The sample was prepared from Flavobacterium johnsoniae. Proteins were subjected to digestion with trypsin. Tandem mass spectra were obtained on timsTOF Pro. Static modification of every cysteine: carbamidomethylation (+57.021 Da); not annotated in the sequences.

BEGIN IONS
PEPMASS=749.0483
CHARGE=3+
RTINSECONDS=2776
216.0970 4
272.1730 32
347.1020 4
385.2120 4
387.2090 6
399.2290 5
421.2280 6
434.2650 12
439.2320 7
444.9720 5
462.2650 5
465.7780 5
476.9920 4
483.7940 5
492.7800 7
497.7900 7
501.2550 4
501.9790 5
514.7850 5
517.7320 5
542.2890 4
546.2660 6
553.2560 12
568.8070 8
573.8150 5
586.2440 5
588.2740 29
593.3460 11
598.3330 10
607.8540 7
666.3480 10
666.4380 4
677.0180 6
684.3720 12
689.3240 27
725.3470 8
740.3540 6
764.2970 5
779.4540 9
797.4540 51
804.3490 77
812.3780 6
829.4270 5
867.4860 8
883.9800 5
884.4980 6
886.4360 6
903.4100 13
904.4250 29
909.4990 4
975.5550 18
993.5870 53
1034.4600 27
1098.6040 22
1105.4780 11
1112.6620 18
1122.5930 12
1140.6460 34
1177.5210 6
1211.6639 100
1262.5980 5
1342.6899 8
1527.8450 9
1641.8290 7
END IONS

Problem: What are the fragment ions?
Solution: 216.0970: int. TN; 272.1730: y2; 399.2290: b7(2+); 439.2320: b4-H2O; 517.7320: y9(2+); 553.2560: y10(2+); 588.2740: y5; 666.3480: b6-H2O; 684.3720: b6; 689.3240: y6; 779.4540: b7-H2O; 797.4540: b7; 804.3490: y7; 829.4270: b15(2+); 886.4360: y16-NH3(2+); 903.4100: y8; 975.5550: b9-H2O; 993.5870: b9; 1034.4600: y9; 1105.4780: y10; 1140.6460: b10; 1211.6639: b11

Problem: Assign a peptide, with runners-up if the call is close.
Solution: EAQKLNIPVFAMVDTNSDPR - 99%